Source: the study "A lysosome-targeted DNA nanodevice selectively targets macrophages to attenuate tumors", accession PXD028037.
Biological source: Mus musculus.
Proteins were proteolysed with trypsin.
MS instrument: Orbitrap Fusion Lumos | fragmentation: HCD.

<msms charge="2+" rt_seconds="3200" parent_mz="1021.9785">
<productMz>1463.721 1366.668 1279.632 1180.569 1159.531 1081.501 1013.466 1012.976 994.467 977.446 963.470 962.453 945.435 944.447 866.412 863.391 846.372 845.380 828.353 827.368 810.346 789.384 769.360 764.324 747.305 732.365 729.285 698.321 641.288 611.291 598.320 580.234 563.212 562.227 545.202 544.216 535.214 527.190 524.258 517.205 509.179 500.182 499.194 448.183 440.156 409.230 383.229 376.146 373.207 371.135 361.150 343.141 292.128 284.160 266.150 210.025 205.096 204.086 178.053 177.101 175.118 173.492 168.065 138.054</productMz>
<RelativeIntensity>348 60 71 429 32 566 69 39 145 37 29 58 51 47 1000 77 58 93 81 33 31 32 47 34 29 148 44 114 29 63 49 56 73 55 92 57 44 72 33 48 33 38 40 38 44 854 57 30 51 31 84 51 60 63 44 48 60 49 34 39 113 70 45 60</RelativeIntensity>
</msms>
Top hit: GFSSSNPSVVSQPASSDPHR, probability 99%
Calculated mass: 2041.9453 Da; Precursor error: -1.4 ppm; Matched intensity: 83%; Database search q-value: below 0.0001; Protein: Disabled homolog 2 (Dab2, P98078); Residues: 739-758; Taxon: Mus musculus; Neutral mass: 2041.942 Da; Residues the ladder does not order: G1-F2, P18-H19
Fragment assignments: 175.118 (y1 +R), 409.230 (y3 +PH), 524.258 (y4 +D), 611.291 (y5 +S), 698.321 (y6 +S), 769.360 (y7 +A), 866.412 (y8 +P), 994.467 (y9 +Q), 1081.501 (y10 +S), 1180.569 (y11 +V), 1279.632 (y12 +V), 1366.668 (y13 +S), 1463.721 (y14 +P), 732.365 (y14++), 789.384 (y15++ +N), 205.096 (b2 +GF), 292.128 (b3 +S), 580.234 (b6 +SSN), 764.324 (b8 +PS), 863.391 (b9 +V), 962.453 (b10 +V), 977.446 (y9-NH3), 361.150 (b4-H2O), 448.183 (b5-H2O), 562.227 (b6-H2O), 563.212 (b6-NH3), 845.380 (b9-H2O), 846.372 (b9-NH3), 944.447 (b10-H2O), 945.435 (b10-NH3), 1159.531 (b12-H2O), 177.101 (a2), 1012.976 (precursor-H2O++), 1013.466 (precursor-NH3++), 266.150 (int PSV-H2O), 284.160 (int PSV), 373.207 (int SVVS), 376.146 (int SSSN), 383.229 (int PSVV), 598.320 (int PSVVSQ)